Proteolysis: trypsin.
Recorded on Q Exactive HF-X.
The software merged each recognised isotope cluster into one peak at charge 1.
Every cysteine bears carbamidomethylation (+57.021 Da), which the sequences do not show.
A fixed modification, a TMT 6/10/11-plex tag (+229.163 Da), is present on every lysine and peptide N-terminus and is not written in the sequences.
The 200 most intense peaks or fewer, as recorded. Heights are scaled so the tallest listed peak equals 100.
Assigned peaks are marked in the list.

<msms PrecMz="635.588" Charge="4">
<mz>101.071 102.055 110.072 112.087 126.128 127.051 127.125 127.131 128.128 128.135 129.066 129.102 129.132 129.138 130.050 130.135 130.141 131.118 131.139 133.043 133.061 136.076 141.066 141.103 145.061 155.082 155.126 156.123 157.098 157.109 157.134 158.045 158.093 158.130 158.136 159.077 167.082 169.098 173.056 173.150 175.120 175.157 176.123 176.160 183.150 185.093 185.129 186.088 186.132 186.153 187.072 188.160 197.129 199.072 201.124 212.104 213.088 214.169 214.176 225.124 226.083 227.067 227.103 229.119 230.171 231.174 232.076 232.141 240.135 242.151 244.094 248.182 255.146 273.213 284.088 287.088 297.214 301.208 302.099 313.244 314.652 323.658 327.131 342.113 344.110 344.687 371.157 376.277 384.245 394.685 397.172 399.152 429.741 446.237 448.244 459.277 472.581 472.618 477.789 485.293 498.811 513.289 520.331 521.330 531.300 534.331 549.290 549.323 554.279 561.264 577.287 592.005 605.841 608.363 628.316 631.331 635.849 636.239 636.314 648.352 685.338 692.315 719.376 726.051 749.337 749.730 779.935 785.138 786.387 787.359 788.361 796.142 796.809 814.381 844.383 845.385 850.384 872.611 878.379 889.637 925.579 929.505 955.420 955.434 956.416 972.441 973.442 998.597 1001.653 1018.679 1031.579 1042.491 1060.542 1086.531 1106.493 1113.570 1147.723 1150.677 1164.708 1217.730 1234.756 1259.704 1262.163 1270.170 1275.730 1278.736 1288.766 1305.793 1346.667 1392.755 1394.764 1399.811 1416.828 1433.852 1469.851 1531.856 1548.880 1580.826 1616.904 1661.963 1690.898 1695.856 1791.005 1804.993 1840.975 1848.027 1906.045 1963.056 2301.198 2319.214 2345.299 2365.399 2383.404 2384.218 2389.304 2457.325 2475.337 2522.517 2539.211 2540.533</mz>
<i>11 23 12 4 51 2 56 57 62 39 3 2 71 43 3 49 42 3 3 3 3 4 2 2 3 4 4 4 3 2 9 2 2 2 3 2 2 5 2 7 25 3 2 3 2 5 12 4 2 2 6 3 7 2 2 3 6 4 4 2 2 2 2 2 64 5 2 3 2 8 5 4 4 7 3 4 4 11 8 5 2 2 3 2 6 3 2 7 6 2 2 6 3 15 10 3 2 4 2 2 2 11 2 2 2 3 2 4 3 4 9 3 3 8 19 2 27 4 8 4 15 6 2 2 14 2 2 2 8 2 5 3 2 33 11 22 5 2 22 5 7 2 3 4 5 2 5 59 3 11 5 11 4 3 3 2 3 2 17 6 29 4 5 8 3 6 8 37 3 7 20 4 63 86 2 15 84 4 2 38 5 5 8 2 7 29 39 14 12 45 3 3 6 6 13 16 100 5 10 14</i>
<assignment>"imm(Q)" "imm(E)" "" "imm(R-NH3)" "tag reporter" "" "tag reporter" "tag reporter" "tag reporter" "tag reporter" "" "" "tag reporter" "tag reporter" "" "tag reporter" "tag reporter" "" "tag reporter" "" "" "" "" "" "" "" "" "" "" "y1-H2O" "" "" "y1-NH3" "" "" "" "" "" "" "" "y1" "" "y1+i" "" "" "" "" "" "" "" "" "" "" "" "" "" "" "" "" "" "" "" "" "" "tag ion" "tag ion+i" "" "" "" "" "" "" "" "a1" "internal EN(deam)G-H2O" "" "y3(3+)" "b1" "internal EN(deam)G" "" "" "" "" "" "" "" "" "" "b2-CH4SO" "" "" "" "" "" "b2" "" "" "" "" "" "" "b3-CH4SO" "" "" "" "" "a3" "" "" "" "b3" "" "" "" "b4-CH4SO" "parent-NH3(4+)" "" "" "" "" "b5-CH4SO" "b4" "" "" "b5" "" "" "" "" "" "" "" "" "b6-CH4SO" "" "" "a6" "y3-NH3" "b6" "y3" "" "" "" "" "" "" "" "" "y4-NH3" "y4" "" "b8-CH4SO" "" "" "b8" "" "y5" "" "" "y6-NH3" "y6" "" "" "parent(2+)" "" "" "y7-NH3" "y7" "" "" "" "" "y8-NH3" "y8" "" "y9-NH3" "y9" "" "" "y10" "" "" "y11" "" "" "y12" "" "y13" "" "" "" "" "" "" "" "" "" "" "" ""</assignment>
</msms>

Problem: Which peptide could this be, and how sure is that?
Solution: AM(ox)EN(deam)GEIDQASEEKKR 0.99

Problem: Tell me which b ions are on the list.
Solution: b1, b2, b3, b4, b5, b6 and b8.

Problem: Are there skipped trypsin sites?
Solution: Count: 2. Location: after K14 and K15.

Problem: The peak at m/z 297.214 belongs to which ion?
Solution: That's y3(3+) at m/z 297.214, in other words the last 3 residues (KKR), charge 3+.

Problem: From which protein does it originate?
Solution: Oxysterol-binding protein-related protein 1 (OSBPL1A, Q9BXW6), residues 880 to 895.